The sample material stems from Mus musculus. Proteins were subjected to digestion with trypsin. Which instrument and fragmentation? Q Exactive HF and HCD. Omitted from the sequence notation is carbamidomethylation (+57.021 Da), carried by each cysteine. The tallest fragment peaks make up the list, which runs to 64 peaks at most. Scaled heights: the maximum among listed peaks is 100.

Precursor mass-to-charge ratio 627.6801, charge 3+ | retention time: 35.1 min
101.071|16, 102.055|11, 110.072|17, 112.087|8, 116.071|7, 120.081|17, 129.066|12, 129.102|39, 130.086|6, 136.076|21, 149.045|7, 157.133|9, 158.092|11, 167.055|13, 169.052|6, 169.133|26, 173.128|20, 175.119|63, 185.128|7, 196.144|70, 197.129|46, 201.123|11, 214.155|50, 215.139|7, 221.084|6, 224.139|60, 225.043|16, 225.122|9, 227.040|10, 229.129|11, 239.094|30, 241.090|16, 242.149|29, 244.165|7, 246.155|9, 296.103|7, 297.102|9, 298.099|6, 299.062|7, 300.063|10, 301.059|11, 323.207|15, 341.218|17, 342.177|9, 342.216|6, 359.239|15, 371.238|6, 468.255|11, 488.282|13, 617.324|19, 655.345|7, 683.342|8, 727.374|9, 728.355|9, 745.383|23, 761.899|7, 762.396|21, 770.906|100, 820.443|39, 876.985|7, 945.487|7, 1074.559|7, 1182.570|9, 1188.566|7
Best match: QLVPVRDQSLQEELAR
Match confidence: firm
Modified residues: none
Chemical formula: C80H137N25O27
Explained intensity: 64%
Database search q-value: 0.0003
From protein: Alpha-actinin-2 (Actn2, Q9JI91)
Taxon: Mus musculus
Measured neutral mass: 1880.018 Da
Residues the ladder does not order: P4-L10
Peak annotations:
- 175.119: y(1)+
- 246.155: y(2)+
- 359.239: y(3)+
- 488.282: y(4)+
- 617.324: y(5)+
- 745.383: y(6)+
- 770.906: y(13)++
- 820.443: y(14)++
- 876.985: y(15)++
- 242.149: b(2)+
- 341.218: b(3)+
- 761.899: b(13)++
- 158.092: y(1)-NH3+
- 229.129: y(2)-NH3+
- 342.216: y(3)-NH3+
- 727.374: y(6)-H2O+
- 728.355: y(6)-NH3+
- 762.396: y(13)-NH3++
- 224.139: b(2)-H2O+
- 225.122: b(2)-NH3+
- 323.207: b(3)-H2O+
- 101.071: a(1)+
- 214.155: a(2)+
- 157.133: LA-CO internal
- 169.133: VP-CO internal
- 173.128: SL-CO internal
- 185.128: LA internal
- 197.129: VP internal
- 201.123: SL internal
- 468.255: PVRD internal
- 683.342: PVRDQS internal
- 102.055: Imm-E
- 112.087: Imm-R-NH3